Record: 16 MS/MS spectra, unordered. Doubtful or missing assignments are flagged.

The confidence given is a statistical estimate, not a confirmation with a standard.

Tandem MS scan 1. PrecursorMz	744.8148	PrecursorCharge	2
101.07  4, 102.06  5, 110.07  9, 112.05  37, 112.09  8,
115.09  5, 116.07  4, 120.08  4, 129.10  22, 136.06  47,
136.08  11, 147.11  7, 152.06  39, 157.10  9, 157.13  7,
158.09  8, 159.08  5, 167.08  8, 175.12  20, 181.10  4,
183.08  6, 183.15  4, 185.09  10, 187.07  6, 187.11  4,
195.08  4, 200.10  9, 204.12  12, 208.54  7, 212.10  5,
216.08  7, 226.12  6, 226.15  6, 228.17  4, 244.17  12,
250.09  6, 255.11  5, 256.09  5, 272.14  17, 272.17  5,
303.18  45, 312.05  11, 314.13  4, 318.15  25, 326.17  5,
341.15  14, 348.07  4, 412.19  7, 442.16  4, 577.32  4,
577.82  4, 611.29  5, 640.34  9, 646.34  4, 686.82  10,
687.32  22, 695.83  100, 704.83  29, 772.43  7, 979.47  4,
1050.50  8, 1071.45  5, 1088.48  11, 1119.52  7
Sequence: RDS(ph)AAQSFQDAGR
Match probability: 99%
Other contenders: n/a
PTMs: phosphorylation on S3
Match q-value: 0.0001
Fragment matches:
Imm-Q 101.07
Imm-R-NH3 112.09
Imm-F 120.08
y1-NH3 158.09
y1 175.12
b2-NH3 255.11
b2 272.14
y3 303.18
b3-H3PO4 341.15
b4-H3PO4 412.19
b6-H3PO4 611.29
p-H3PO4++ 695.83
y9 979.47
y10 1050.50
b10-H3PO4 1088.48
y11-H3PO4 1119.52

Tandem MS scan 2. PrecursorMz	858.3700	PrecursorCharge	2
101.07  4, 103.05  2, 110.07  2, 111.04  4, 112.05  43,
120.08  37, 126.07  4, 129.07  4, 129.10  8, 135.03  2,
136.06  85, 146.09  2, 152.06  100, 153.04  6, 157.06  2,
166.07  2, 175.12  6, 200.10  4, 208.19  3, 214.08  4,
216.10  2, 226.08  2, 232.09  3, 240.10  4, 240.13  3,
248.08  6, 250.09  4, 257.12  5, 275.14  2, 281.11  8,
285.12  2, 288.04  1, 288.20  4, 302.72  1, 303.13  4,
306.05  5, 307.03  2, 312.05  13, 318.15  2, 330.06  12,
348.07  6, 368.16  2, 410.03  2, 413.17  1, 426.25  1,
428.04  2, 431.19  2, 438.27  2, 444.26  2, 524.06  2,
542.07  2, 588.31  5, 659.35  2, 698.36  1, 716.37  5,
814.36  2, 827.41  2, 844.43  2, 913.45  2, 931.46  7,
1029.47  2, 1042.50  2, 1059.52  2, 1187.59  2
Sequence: SSGAQQQSQGAGSS(ph)SLR
Match probability: 40%
Other contenders: SSGAQQQSQGAGSSS(ph)LR 35%; SSGAQQQSQGAGS(ph)SSLR 15%
The fragments leave the site open.
Fragment matches (best match):
Imm-Q 101.07
b2-H2O 157.06
y1 175.12
b3-H2O 214.08
b3 232.09
a4 275.14
b4-H2O 285.12
y2 288.20
b4 303.13
b5-H2O 413.17
b5 431.19
y4-H3PO4 444.26
y6-H3PO4 588.31
y7-H3PO4 659.35
y8-H3PO4 716.37
y8 814.36
y9-H3PO4 844.43
y10-H3PO4 931.46
y11-H3PO4 1059.52
y12-H3PO4 1187.59

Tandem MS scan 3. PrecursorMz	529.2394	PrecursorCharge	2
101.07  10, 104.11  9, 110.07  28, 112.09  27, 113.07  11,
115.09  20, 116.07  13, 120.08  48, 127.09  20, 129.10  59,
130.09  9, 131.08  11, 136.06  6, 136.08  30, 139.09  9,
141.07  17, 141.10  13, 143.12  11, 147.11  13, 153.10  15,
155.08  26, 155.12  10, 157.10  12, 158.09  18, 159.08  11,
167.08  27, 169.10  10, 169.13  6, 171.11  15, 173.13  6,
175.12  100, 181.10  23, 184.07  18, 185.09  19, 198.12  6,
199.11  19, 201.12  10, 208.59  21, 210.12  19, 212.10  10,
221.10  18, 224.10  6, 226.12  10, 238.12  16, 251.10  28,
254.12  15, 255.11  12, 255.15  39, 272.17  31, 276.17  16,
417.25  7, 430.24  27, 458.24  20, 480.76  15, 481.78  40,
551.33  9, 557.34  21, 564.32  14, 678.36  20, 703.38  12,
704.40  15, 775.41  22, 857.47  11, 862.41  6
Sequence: TT(ph)PNFLER
Match probability: 80%
Other contenders: T(ph)TPNFLER 15%
The fragments leave the site open.
Fragment matches (best match):
Imm-R-NH3 112.09
Imm-F 120.08
y1-NH3 158.09
y1 175.12
b2-H3PO4 185.09
y3 417.25
y4 564.32
y5 678.36
y6 775.41

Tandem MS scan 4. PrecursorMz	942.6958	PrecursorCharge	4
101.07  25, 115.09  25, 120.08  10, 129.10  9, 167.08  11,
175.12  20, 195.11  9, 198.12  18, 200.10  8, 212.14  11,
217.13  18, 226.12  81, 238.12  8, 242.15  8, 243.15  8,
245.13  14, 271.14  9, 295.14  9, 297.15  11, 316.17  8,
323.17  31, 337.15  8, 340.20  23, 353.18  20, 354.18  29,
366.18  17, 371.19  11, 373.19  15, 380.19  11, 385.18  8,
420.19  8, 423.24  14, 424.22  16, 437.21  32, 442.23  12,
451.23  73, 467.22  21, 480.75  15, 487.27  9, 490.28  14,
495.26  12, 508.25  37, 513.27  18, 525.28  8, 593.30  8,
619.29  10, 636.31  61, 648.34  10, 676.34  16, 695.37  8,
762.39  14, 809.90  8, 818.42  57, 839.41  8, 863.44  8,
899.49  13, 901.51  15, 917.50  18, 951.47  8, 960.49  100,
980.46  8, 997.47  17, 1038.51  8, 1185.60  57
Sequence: AS(ph)PQAAQPFASPPANSPFQSAPPQQPQPTGTNPFAR
Match probability: 90%
Other contenders: n/a
PTMs: phosphorylation on S2
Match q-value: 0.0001
Fragment matches:
Imm-Q 101.07
Imm-F 120.08
y1 175.12
int. PP 195.11
int. PQ-CO 198.12
int. QA 200.10
int. PF-CO 217.13
int. PQ 226.12
b3-H3PO4 238.12
int. PF 245.13
int. QAA 271.14
int. PQA 297.15
int. PFA 316.17
int. PPQ 323.17
int. ASPP 353.18
int. PQQ 354.18
b4-H3PO4 366.18
y7-NH3++ 373.19
int. PPAN 380.19
int. PQPT 424.22
b5-H3PO4 437.21
int. PPQQ 451.23
int. PPANS 467.22
y9++ 480.75
y4 490.28
b6-H3PO4 508.25
y11++ 593.30
b7-H3PO4 636.31
int. PPQQPQ 676.34
y7 762.39
y15-NH3++ 809.90
y15++ 818.42
y8 863.44
b10-H3PO4 951.47
y9 960.49
b11-H3PO4 1038.51
y11 1185.60

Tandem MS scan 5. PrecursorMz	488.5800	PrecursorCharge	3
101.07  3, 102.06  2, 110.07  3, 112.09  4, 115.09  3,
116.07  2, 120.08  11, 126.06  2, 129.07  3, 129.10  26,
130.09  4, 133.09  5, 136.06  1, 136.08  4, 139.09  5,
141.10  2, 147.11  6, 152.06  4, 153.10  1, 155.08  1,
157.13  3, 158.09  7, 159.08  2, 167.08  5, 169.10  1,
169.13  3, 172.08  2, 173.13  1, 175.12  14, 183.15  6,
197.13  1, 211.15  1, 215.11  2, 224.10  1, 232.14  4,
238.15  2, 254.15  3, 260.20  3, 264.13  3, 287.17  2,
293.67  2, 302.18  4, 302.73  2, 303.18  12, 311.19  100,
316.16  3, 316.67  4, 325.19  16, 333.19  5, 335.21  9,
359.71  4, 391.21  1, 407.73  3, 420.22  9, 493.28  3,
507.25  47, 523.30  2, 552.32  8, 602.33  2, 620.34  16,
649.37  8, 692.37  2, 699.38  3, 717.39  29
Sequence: KGTPVS(ph)PPLSSTGR
Match probability: 98%
Other contenders: n/a
PTMs: phosphorylation on S6
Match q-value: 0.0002
Fragment matches:
Imm-R-NH3 112.09
y1-NH3 158.09
b2-NH3 169.10
y1 175.12
y2-NH3 215.11
y2 232.14
b3 287.17
y3-NH3 316.16
b7-H3PO4++ 325.19
y3 333.19
y8++ 407.73
y4 420.22
y5 507.25
b6-H3PO4 552.32
y6-H2O 602.33
y6 620.34
b7-H3PO4 649.37
y7-H2O 699.38
y7 717.39

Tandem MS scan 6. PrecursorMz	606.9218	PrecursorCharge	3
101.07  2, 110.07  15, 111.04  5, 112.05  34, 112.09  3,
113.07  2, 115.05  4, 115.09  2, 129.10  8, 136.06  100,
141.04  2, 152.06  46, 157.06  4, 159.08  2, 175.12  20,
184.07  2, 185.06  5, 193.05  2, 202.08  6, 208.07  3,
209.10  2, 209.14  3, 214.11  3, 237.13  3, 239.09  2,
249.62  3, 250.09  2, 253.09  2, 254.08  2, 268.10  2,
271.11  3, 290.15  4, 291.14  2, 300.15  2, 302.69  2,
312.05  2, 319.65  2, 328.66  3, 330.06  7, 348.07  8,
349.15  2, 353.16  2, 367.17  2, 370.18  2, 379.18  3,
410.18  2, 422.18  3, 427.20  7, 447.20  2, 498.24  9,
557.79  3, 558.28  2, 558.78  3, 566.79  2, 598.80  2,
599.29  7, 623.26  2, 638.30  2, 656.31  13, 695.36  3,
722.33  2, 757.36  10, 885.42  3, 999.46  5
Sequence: SNS(ph)SQHVNGATGTAHDR
Match probability: 60%
Other contenders: SNSS(ph)QHVNGATGTAHDR 35%
The fragments leave the site open.
Fragment matches (best match):
Imm-Q 101.07
Imm-H 110.07
Imm-R-NH3 112.09
y1 175.12
b2-H2O 184.07
b2-NH3 185.06
b2 202.08
y3++ 214.11
y4++ 249.62
b3-H3PO4 271.11
y2 290.15
y5-H2O++ 291.14
y5++ 300.15
y6-H2O++ 319.65
y6++ 328.66
int. SQH 353.16
int. GTAH 367.17
y7-H2O++ 370.18
y7++ 379.18
y3-NH3 410.18
y3 427.20
b9-H3PO4++ 447.20
y4 498.24
y5 599.29
b6-H3PO4 623.26
y6-H2O 638.30
y6 656.31
b7-H3PO4 722.33
y7 757.36
y9 885.42
y10 999.46

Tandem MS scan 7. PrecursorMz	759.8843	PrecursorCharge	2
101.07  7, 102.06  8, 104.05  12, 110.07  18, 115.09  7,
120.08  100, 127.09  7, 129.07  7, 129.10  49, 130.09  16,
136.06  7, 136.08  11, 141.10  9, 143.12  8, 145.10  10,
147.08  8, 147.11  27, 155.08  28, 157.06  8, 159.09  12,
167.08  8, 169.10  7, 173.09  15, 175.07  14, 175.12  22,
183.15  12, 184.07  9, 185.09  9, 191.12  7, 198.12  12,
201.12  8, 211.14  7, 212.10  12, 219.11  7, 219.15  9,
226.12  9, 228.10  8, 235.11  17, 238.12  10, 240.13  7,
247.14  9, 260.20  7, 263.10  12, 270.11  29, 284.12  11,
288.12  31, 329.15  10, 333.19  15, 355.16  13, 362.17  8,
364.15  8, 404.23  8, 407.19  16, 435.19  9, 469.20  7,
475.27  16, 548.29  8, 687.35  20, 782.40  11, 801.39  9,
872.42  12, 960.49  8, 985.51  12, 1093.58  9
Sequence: ATDFVLANPDAAWK
Match probability: 99%
Other contenders: n/a
PTMs: none
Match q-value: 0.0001
Fragment matches:
Imm-F 120.08
y1-H2O 129.10
y1-NH3 130.09
a2 145.10
y1 147.11
b2-H2O 155.08
Imm-W 159.09
b2 173.09
int. NP 212.10
int. FV-CO 219.15
int. DF-CO 235.11
int. FV 247.14
int. DF 263.10
b3-H2O 270.11
int. PDA 284.12
b3 288.12
y2 333.19
int. PDAA 355.16
int. DFV 362.17
int. TDF 364.15
y3 404.23
a4 407.19
b4 435.19
y4 475.27
y6 687.35
y7 801.39
y8 872.42
y9 985.51

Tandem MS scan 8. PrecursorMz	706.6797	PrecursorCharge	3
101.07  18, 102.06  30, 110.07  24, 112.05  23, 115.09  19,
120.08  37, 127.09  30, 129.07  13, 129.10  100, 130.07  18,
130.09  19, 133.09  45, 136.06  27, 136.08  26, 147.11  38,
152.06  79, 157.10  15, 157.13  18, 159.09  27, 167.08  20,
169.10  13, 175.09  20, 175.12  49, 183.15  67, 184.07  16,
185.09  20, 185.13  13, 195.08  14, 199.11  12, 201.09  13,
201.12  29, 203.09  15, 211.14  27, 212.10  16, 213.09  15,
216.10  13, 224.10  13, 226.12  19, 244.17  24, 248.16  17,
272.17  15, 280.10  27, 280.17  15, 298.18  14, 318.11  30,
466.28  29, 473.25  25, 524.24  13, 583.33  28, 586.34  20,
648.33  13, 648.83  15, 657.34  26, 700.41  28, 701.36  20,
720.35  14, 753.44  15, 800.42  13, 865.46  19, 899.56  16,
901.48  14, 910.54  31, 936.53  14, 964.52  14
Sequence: AMDIGGNTAS(ph)PIPLAAVNTPK
Match probability: 85%
Other contenders: AMDIGGNT(ph)ASPIPLAAVNTPK 5%
The fragments leave the site open.
PTMs: phosphorylation on S10
Fragment matches (best match):
y1-H2O 129.10
y1-NH3 130.09
y1 147.11
a2 175.09
b2 203.09
y2 244.17
b3 318.11
y7 700.41
y9 910.54

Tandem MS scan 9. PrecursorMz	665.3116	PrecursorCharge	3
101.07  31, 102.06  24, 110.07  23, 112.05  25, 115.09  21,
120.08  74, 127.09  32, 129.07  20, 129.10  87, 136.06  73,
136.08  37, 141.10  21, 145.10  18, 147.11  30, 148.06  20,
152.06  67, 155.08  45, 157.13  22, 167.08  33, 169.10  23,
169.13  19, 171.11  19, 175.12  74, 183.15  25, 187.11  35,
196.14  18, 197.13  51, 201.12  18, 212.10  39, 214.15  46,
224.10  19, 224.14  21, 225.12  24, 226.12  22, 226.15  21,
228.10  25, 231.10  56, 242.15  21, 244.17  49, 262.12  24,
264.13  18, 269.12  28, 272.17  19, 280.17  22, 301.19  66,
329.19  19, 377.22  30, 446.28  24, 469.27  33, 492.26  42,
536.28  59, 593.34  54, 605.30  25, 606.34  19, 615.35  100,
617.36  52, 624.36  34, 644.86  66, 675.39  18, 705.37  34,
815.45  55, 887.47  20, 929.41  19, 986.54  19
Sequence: QLGPNPPIS(ph)PPIS(ph)PYTR
Match probability: 90%
Other contenders: n/a
PTMs: phosphorylation on S9 and phosphorylation on S13
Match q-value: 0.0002
Fragment matches:
a1 101.07
Imm-Y 136.08
y1 175.12
a2 214.15
b2-H2O 224.14
b2-NH3 225.12
b2 242.15
b5-H2O 492.26
y4 536.28
y5-H3PO4 605.30
y7-H3PO4 815.45

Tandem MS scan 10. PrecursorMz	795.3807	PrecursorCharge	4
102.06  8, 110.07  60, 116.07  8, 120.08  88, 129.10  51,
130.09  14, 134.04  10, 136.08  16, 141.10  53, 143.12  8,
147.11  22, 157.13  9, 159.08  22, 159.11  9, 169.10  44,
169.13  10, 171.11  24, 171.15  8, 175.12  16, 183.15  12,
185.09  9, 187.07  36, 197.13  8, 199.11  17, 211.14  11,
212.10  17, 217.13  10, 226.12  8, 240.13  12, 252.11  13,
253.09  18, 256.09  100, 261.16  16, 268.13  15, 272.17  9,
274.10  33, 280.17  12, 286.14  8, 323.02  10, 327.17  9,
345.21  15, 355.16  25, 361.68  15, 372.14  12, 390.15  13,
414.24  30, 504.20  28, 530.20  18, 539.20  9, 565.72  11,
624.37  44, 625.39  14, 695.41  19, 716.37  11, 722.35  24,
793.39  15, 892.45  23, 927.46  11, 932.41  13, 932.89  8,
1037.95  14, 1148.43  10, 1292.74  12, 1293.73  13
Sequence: DHHNPMEDTAPIKFDDPNLVVAPLS(ph)PTK
Match probability: 90%
Other contenders: n/a
PTMs: phosphorylation on S25
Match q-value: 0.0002
Fragment matches:
Imm-E 102.06
Imm-H 110.07
y2-NH3++ 116.07
Imm-F 120.08
y1-H2O 129.10
y1-NH3 130.09
int. AP-CO 141.10
int. VA-CO 143.12
y1 147.11
int. AP 169.10
int. VA 171.11
int. PI-CO 183.15
int. PT 199.11
int. PI 211.14
int. NP 212.10
int. HN 252.11
b2 253.09
y3 345.21
y6++ 361.68
b3-H2O 372.14
b3 390.15
y4-H3PO4 414.24
b4 504.20
b9-H2O++ 530.20
b9++ 539.20
b10-H2O++ 565.72
y6-H3PO4 624.37
y7-H3PO4 695.41
int. PIKFDD 716.37
y6 722.35
y7 793.39
y8 892.45
b16++ 932.41
b18++ 1037.95

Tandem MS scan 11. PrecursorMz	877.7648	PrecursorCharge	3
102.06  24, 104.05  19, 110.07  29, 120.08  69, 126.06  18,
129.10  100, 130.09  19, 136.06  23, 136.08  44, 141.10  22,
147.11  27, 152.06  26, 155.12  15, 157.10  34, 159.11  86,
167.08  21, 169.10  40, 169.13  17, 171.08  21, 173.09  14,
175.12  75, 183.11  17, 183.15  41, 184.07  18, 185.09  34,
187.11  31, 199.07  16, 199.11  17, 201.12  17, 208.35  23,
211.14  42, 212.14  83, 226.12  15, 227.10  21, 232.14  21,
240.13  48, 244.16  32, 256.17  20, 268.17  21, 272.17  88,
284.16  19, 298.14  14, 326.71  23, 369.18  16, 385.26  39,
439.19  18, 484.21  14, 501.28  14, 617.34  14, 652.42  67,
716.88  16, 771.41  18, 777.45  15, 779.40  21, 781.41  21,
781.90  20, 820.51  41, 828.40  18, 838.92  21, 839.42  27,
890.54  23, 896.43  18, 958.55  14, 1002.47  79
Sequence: IPPPLSTIAPSTSNTS(ph)S(ph)PAPAVIPR
Match probability: 35%
Other contenders: IPPPLSTIAPSTSNT(ph)SS(ph)PAPAVIPR 20%; IPPPLSTIAPSTS(ph)NTSS(ph)PAPAVIPR 10%; IPPPLSTIAPS(ph)TSNTSS(ph)PAPAVIPR 5%
The fragments leave the site open.
Fragment matches (best match):
y1 175.12
a2 183.15
b2 211.14
int. APA 240.13
int. PAV 268.17
y2 272.17
y6++ 326.71
y3 385.26
y6 652.42
y8 820.51
b9 890.54

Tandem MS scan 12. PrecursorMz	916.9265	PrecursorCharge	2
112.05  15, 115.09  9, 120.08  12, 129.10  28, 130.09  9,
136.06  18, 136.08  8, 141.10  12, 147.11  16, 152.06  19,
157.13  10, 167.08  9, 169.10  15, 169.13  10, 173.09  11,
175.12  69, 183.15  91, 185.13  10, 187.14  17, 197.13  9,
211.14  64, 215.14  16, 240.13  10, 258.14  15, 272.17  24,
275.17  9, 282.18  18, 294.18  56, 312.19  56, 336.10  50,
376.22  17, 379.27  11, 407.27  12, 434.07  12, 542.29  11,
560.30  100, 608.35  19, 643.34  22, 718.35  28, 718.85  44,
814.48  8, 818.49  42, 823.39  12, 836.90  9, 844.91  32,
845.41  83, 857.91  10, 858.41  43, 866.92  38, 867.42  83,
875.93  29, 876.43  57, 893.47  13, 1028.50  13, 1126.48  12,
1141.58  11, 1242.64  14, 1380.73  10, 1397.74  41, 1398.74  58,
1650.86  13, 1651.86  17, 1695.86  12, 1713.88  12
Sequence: LAPLTIS(ph)TTNT(ph)PSTQK
Match probability: 50%
Other contenders: LAPLT(ph)ISTTNT(ph)PSTQK 15%; LAPLTIST(ph)TNT(ph)PSTQK 5%
The fragments leave the site open.
Fragment matches (best match):
y1-H2O 129.10
y1-NH3 130.09
y1 147.11
a2 157.13
b2 185.13
y2-NH3 258.14
y2 275.17
b3 282.18
y3 376.22
y5-H2O 542.29
y5 560.30
y6-H3PO4 643.34
y10-H3PO4 1126.48

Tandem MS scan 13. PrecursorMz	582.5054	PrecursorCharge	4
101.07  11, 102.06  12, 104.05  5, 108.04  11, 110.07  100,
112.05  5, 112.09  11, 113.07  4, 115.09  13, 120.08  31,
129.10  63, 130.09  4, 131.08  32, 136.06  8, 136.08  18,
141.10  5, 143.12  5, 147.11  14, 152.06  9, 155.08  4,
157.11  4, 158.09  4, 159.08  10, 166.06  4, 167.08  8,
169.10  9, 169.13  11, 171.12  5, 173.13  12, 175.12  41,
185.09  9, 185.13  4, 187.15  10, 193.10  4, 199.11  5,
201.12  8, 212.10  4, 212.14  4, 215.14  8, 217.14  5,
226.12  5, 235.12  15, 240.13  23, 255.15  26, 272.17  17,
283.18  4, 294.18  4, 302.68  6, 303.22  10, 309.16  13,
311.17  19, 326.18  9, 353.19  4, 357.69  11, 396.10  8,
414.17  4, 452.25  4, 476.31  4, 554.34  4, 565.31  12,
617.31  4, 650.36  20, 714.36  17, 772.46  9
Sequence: SATTNDIHS(ph)GHQFHPPPM(ox)TR
Match probability: 35%
Other contenders: SATT(ph)NDIHSGHQFHPPPM(ox)TR 25%; SAT(ph)TNDIHSGHQFHPPPM(ox)TR 25%
The fragments leave the site open.
Fragment matches (best match):
Imm-Q 101.07
Imm-M 104.05
Imm-H 110.07
Imm-R-NH3 112.09
Imm-F 120.08
a2 131.08
y1-H2O 157.11
y1-NH3 158.09
b2 159.08
y1 175.12
y3++ 212.10
y5++ 309.16
y6++ 357.69
y5 617.31
y6-CH4SO 650.36
y6 714.36

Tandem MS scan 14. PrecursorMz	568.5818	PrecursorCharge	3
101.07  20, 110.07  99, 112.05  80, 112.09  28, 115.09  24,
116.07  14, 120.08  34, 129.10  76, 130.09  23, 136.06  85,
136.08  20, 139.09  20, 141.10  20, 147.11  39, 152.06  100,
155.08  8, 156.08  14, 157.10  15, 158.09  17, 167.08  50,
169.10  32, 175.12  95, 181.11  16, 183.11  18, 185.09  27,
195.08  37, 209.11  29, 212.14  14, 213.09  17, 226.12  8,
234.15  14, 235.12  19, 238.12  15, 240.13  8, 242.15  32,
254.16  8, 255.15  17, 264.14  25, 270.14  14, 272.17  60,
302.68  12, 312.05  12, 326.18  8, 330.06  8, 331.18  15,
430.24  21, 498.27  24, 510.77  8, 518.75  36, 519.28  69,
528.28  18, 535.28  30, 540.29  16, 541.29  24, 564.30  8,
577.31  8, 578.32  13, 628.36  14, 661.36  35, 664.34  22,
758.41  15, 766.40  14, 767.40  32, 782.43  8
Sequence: DPS(ph)PSHDINPSTAASK
Match probability: 70%
Other contenders: DPSPS(ph)HDINPSTAASK 20%
The fragments leave the site open.
Fragment matches (best match):
Imm-H 110.07
y1-H2O 129.10
y1-NH3 130.09
y1 147.11
a2 185.09
b2-H2O 195.08
b2 213.09
y2 234.15
y7++ 331.18
y6 564.30
y7 661.36

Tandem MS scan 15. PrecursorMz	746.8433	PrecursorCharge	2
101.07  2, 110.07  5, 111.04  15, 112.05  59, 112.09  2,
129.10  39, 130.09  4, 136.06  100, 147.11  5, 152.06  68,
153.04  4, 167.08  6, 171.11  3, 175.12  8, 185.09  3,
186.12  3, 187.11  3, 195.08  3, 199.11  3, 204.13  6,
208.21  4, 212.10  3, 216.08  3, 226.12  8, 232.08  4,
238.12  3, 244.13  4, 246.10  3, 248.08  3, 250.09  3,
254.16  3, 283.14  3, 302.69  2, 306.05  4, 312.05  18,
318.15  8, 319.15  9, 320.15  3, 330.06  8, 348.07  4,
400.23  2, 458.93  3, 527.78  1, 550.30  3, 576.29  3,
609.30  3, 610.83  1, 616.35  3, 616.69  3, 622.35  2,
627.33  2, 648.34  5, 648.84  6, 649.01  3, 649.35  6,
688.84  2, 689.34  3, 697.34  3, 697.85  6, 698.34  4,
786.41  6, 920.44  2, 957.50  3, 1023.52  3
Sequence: AGDKPGT(ph)PNGSNLGK
Match probability: 90%
Other contenders: n/a
PTMs: phosphorylation on T7
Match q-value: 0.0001
Fragment matches:
a2 101.07
y1-H2O 129.10
y1-NH3 130.09
y1 147.11
y2-H2O 186.12
y2-NH3 187.11
y2 204.13
b7-H3PO4 609.30
y7 689.34
p-H3PO4++ 697.85
y8 786.41
y11-H3PO4 1023.52

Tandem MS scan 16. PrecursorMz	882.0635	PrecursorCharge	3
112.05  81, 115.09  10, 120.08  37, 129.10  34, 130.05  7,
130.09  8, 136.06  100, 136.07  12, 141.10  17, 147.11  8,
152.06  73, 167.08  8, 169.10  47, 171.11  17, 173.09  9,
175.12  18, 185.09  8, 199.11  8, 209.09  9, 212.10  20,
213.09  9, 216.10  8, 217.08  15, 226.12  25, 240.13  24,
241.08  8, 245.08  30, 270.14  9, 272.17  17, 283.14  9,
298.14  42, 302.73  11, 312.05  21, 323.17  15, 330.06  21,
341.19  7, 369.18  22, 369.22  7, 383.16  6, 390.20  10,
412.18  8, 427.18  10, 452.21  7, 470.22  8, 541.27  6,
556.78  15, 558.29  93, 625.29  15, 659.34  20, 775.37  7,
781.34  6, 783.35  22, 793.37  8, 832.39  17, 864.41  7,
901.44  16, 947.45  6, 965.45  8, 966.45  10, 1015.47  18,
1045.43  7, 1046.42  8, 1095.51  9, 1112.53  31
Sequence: DELS(ph)PTPAATPAEATPNGNATPANEK
Match probability: 80%
Other contenders: DELSPT(ph)PAATPAEATPNGNATPANEK 20%
The fragments leave the site open.
Fragment matches (best match):
y1-H2O 129.10
y1-NH3 130.09
y1 147.11
a2 217.08
int. PAA 240.13
b2 245.08
int. TPA 270.14
int. PAN 283.14
int. PAE 298.14
int. PAEA 369.18
y3 390.20
int. PANE 412.18
b4-H3PO4 427.18
int. PAEAT 470.22
y11++ 556.78
y5 558.29
y6 659.34
b8-H3PO4 793.37
b9-H3PO4 864.41
y9 901.44
y10 1015.47
b10-H2O 1045.43
b10-H2O isotope 1046.42
y11-NH3 1095.51
y11 1112.53

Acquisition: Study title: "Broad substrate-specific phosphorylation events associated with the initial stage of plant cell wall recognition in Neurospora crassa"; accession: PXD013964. Organism(s): Neurospora crassa. Proteolytic enzyme: trypsin. Spectrometer: Q Exactive.